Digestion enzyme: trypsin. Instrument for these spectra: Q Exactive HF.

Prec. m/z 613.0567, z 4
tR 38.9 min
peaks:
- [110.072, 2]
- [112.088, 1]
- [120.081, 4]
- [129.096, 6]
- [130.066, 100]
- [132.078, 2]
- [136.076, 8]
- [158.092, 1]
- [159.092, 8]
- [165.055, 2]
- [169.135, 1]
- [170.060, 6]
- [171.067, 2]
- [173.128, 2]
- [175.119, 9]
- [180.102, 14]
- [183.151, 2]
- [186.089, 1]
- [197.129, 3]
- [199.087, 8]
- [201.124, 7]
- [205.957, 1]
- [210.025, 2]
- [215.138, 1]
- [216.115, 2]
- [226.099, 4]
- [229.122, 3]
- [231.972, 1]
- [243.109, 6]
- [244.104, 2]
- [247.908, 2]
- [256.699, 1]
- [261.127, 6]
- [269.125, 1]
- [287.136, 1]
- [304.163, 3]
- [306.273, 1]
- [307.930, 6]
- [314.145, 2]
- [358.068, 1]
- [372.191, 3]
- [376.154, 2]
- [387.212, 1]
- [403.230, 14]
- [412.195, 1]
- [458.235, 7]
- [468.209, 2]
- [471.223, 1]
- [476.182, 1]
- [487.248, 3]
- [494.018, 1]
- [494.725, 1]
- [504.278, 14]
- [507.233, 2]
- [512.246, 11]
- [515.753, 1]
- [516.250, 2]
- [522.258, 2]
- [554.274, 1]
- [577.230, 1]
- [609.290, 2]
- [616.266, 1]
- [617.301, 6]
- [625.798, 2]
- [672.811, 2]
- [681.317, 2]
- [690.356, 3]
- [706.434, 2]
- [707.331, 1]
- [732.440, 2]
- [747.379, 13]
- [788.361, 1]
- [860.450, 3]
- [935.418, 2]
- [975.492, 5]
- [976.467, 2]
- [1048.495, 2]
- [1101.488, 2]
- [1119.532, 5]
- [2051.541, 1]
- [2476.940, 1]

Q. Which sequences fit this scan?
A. IM[+15.9949]DSNKETLANQLDIGWTVER
Estimated probability: 0.99

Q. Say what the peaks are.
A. 112.088 [Imm-R-NH3], 158.092 [y1-NH3+], 159.092 [Imm-W], 175.119 [y1+], 197.129 [b2-CH4SO+], 261.127 [b2+], 287.136 [y2-NH3+], 304.163 [y2+], 314.145 [int ANQ], 372.191 [int NKE], 376.154 [b3+], 403.230 [y3+], 468.209 [b8++], 471.223 [int NQLD], 487.248 [y4-NH3+], 504.278 [y4+], 515.753 [b9-H2O++], 577.230 [b5+], 617.301 [b11++], 672.811 [b12-NH3++], 681.317 [b12++], 690.356 [y5+], 747.379 [y6+], 935.418 [b8+], 975.492 [y8+], 1048.495 [b9+], 1119.532 [b10+]

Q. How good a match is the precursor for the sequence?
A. The error is +0.9 ppm, given a calculated m/z of 613.0561.

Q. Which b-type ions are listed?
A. b2, b3, b5, b8, b9, b10, b11 and b12.

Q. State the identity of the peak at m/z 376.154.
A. m/z 376.154 is b3+: the first 3 residues (IMD), charge 1+.